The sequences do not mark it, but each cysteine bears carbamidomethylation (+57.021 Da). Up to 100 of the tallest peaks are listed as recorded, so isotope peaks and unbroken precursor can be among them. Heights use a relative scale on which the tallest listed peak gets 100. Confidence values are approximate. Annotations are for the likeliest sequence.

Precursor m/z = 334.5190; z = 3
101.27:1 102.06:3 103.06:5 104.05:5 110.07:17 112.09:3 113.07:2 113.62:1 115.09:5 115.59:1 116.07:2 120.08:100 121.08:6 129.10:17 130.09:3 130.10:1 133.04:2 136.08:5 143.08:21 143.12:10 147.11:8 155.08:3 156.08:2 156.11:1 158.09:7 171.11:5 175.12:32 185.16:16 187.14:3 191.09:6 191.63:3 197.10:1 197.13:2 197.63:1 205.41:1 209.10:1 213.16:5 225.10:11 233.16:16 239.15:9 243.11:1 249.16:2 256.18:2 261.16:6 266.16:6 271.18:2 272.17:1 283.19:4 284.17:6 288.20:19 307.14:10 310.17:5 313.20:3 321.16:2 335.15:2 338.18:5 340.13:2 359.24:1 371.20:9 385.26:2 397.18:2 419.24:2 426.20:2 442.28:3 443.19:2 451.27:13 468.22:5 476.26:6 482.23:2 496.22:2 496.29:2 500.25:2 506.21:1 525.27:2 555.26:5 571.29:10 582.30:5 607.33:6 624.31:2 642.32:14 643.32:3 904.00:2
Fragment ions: imm F at 120.08, imm H at 110.07, y1-H2O at 129.10, a2 at 233.16, y6 at 642.32, y5 at 571.29, y3 at 371.20, y1 at 147.11, y2 at 284.17, b2 at 261.16, imm F M+1 at 121.08, y2-H2O at 266.16, y6 M+1 at 643.32, imm E at 102.06, y1-NH3 at 130.09, y4 at 500.25, y4-H2O at 482.23, y6-H2O at 624.31
Interpretation: FLVAAESHK [firm, 99%]
PTMs: none
Elemental formula: C46H72N12O13
Monoisotopic mass: 1000.5342 Da
Error: +1.0 ppm
Share of listed intensity explained: 44%
Neutral mass: 1000.535 Da
Residues whose order the peaks leave open: F1-L2

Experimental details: The sample analysed here came from Neurospora crassa. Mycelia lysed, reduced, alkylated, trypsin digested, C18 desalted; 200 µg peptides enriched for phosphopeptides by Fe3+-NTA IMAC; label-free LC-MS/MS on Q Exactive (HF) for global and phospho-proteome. The sample: strain: FGSC 2489; genotype: wild type; medium: Vogel's salts, pre-grown on 2% sucrose; treatment: D-galacturonic acid + L-rhamnose; dose: 1 mM each; time: 2 minute. Proteolysis: trypsin.